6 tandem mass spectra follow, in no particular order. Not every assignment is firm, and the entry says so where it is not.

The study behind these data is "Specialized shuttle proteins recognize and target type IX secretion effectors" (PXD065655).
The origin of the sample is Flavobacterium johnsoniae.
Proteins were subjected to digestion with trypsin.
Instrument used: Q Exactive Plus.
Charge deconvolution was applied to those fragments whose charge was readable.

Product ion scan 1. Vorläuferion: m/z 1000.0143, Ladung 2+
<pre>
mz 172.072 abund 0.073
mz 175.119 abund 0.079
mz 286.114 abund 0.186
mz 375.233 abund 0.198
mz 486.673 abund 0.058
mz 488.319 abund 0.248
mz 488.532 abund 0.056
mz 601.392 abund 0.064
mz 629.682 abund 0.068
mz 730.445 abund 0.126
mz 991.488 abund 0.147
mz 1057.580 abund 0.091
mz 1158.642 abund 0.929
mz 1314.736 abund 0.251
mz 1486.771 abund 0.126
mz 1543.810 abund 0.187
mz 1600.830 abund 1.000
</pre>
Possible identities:
1) GNNLGGD[+57.0215]GVTNNVEILTVR 0.75
Ion assignments: 175.119 [y1], 375.233 [y3], 488.319 [y4], 730.445 [y6], 1158.642 [y10], 1314.736 [y12], 1486.771 [y13], 1543.810 [y14], 1600.830 [y15], 172.072 [b2], 286.114 [b3], 991.488 [parent-NH3²⁺]

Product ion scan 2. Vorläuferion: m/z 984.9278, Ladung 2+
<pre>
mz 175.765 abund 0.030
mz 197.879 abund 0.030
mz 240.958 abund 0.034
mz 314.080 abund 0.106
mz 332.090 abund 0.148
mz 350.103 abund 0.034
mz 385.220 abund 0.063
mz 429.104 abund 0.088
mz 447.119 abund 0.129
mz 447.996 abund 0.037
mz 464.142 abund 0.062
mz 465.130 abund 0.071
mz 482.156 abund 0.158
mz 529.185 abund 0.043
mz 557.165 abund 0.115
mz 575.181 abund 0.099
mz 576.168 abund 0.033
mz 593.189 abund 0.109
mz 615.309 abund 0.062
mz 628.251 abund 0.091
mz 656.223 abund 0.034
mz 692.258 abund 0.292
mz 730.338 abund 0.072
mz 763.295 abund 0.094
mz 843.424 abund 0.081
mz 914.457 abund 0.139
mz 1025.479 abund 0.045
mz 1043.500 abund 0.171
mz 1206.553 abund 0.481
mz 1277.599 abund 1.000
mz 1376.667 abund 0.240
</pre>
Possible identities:
1) [+27.9949]-SSM[+15.9949]DQVAYEALDTETHK 0.50
2) S[+27.9949]SM[+15.9949]DQVAYEALDTETHK 0.20
3) SS[+27.9949]M[+15.9949]DQVAYEALDTETHK 0.20
From protein: YceI-like domain-containing protein (SAMN05444388_101122, A0A1M5FVA0)
Ion assignments under the best match: 385.220 [y3], 615.309 [y5], 730.338 [y6], 843.424 [y7], 914.457 [y8], 1043.500 [y9], 1206.553 [y10], 1277.599 [y11], 1376.667 [y12], 350.103 [b3], 465.130 [b4], 593.189 [b5], 692.258 [b6], 763.295 [b7], 1025.479 [y9-H2O], 332.090 [b3-H2O], 447.119 [b4-H2O], 575.181 [b5-H2O], 576.168 [b5-NH3]

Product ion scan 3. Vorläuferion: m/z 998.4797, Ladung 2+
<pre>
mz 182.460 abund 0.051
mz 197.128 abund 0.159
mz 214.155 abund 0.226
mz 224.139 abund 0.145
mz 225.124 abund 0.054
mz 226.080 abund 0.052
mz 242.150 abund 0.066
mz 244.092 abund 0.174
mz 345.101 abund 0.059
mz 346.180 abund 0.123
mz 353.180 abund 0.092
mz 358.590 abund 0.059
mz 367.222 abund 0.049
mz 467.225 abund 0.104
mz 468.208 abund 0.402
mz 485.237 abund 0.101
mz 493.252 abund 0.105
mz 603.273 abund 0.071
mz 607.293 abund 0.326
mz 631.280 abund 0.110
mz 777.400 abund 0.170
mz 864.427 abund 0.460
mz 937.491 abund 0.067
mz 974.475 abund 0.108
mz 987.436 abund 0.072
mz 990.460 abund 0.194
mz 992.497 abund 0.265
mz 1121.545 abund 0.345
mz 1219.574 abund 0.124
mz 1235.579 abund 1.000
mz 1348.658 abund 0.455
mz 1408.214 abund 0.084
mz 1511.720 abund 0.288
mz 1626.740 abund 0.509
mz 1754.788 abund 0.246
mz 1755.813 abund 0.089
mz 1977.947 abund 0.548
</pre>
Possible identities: no confident match

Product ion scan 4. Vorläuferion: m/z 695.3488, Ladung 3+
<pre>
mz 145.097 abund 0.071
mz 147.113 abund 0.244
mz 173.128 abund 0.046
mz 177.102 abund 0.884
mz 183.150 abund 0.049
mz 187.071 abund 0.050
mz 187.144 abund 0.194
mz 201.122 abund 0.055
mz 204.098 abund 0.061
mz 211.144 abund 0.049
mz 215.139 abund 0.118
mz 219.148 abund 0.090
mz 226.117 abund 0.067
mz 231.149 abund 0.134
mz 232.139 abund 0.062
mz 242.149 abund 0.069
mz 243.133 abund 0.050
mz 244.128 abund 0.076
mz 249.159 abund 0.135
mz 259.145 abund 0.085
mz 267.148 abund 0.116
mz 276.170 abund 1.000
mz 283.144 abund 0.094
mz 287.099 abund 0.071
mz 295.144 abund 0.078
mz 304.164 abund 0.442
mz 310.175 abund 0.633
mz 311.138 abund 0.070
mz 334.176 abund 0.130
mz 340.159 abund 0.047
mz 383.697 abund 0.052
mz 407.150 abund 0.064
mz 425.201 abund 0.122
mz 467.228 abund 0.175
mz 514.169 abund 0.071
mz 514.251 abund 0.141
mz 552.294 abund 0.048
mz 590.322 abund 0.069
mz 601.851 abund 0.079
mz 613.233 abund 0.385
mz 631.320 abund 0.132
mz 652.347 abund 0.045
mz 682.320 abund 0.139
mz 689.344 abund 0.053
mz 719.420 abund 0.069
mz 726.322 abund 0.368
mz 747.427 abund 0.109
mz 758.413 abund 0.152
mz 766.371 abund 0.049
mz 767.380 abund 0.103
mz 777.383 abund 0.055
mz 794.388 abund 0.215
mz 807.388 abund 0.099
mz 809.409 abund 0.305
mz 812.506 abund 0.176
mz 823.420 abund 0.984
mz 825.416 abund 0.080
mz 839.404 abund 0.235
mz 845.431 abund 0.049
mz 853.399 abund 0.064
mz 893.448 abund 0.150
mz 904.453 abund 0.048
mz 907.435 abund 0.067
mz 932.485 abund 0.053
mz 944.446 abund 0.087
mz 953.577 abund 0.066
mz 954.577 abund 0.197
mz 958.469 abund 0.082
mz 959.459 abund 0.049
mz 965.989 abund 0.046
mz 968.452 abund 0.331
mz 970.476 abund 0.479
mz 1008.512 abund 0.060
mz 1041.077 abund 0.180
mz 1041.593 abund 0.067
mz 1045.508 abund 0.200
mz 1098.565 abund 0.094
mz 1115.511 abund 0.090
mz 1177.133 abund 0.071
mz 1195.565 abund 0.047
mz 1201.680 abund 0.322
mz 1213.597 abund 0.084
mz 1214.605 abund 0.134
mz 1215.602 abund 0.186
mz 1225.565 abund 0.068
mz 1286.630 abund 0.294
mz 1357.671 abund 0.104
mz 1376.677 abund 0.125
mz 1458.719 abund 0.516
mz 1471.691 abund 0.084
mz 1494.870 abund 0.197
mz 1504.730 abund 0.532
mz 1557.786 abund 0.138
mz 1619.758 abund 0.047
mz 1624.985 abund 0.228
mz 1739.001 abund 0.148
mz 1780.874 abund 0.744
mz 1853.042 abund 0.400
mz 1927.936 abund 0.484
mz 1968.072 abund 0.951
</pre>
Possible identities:
1) [+57.0215]-VFYLGAYDKFPSTLDYK 0.80
Ion assignments: 147.113 [y1], 310.175 [y2], 425.201 [y3], 823.420 [y7], 970.476 [y8], 1098.565 [y9], 1213.597 [y10], 1376.677 [y11], 1504.730 [y13], 809.409 [y14²⁺], 1780.874 [y15], 1927.936 [y16], 304.164 [b2], 467.228 [b3], 631.320 [b10²⁺], 204.098 [y3-H2O²⁺], 968.452 [b8-H2O], 276.170 [a2], 689.344 [parent-H2O³⁺], 242.149 [int LGA], 334.176 [int YLG], 514.251 [int PSTLD]

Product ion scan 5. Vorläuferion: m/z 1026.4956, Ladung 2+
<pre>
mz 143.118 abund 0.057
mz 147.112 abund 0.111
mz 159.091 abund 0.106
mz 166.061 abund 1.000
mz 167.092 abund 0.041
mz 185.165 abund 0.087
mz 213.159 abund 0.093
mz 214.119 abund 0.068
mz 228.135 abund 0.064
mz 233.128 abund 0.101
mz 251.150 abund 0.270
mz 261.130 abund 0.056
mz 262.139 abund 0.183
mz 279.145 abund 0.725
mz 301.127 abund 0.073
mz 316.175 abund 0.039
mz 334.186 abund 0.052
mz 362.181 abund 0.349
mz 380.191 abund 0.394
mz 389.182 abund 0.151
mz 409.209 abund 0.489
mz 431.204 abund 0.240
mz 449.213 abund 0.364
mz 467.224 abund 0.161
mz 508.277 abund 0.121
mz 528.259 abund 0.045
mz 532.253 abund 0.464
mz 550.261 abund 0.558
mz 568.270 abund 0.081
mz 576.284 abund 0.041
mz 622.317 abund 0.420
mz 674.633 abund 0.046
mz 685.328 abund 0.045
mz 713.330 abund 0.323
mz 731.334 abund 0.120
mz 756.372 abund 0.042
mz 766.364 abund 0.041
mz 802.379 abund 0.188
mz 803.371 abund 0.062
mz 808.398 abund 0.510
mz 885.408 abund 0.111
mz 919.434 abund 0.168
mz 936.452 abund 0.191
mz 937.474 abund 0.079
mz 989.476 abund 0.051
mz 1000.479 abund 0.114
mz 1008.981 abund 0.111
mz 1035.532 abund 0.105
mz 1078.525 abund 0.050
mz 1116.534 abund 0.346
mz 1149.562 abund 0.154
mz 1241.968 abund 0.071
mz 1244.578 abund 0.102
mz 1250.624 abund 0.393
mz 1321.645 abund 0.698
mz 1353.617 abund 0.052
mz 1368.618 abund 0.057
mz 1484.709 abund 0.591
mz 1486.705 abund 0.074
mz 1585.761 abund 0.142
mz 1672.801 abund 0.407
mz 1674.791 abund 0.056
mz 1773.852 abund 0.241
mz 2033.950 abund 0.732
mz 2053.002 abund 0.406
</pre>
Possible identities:
1) [+27.9949]-HLTSTYATNVQWNVFDK 0.90
PTMs: formylation on the N-terminus
Calculated mass: 2050.9749 Da
From protein: TonB-dependent Receptor Plug Domain (SAMN05444388_10978, A0A1M5S0F2)
Ion assignments: 147.112 [y1], 262.139 [y2], 409.209 [y3], 508.277 [y4], 622.317 [y5], 808.398 [y6], 936.452 [y7], 1035.532 [y8], 1149.562 [y9], 1250.624 [y10], 1321.645 [y11], 1484.709 [y12], 1585.761 [y13], 1672.801 [y14], 1773.852 [y15], 166.061 [b1], 279.145 [b2], 380.191 [b3], 467.224 [b4], 568.270 [b5], 731.334 [b6], 802.379 [b7], 1116.534 [b10], 1244.578 [b11], 919.434 [y7-NH3], 261.130 [b2-H2O], 362.181 [b3-H2O], 449.213 [b4-H2O], 550.261 [b5-H2O], 713.330 [b6-H2O], 885.408 [b8-H2O], 251.150 [a2], 214.119 [int NV], 228.135 [int VQ], 301.127 [int WN], 528.259 [int NVQW], 159.091 [Imm-W]

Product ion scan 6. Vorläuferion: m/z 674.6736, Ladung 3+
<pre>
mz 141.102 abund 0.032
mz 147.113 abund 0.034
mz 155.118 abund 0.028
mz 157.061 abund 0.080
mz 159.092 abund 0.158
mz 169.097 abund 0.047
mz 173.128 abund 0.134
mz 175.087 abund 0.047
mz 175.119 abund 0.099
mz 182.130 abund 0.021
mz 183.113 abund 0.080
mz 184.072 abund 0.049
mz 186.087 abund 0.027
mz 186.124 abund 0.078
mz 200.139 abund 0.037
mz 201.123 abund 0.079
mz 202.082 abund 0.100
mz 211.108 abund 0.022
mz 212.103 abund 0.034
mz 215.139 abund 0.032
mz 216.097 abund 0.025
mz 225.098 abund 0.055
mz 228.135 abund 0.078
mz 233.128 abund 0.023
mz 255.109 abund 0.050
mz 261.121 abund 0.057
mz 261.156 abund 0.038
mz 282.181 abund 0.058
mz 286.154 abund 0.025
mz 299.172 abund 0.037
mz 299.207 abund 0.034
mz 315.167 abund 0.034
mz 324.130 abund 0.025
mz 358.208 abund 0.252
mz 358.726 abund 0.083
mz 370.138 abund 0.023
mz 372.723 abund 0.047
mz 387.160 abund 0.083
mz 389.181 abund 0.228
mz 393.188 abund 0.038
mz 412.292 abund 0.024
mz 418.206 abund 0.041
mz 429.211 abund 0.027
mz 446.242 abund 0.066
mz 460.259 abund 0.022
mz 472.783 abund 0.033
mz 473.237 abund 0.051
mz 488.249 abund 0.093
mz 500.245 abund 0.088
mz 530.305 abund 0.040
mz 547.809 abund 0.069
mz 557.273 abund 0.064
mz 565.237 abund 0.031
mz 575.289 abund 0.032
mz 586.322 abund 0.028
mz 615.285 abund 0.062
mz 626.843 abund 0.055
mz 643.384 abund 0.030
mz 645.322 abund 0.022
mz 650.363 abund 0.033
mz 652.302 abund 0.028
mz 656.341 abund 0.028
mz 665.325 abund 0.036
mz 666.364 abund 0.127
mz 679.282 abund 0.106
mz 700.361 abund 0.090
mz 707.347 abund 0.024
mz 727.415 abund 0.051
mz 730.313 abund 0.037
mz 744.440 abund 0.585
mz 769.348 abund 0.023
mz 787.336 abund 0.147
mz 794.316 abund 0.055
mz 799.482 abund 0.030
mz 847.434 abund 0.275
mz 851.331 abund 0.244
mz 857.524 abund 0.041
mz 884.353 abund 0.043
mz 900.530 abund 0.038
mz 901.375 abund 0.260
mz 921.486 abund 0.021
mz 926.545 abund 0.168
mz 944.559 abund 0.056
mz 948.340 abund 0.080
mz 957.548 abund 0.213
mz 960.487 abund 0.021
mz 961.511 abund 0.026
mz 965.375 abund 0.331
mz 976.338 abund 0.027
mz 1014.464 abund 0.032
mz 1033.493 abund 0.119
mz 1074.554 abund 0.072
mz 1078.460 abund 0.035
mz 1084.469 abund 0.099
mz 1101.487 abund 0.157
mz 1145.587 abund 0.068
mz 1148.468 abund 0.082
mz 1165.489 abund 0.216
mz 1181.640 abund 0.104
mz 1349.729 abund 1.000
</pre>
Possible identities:
1) [+57.0215]-IKIFNAISLNGDNM[+15.9949]NER 0.65
2) IK[+57.0215]IFNAISLNGDNM[+15.9949]NER 0.05
Ion assignments under the best match: 175.119 [y1], 418.206 [y3], 565.237 [y4], 679.282 [y5], 794.316 [y6], 851.331 [y7], 965.375 [y8], 1078.460 [y9], 1165.489 [y10], 299.207 [b2], 412.292 [b3], 744.440 [b6], 372.723 [b6²⁺], 857.524 [b7], 944.559 [b8], 472.783 [b8²⁺], 286.154 [y2-H2O], 615.285 [y5-CH4SO], 730.313 [y6-CH4SO], 787.336 [y7-CH4SO], 901.375 [y8-CH4SO], 948.340 [y8-NH3], 1014.464 [y9-CH4SO], 1101.487 [y10-CH4SO], 1148.468 [y10-NH3], 282.181 [b2-NH3], 141.102 [b2-H2O²⁺], 727.415 [b6-NH3], 926.545 [b8-H2O], 299.172 [int NAI], 315.167 [int SLN], 446.242 [int IFNA]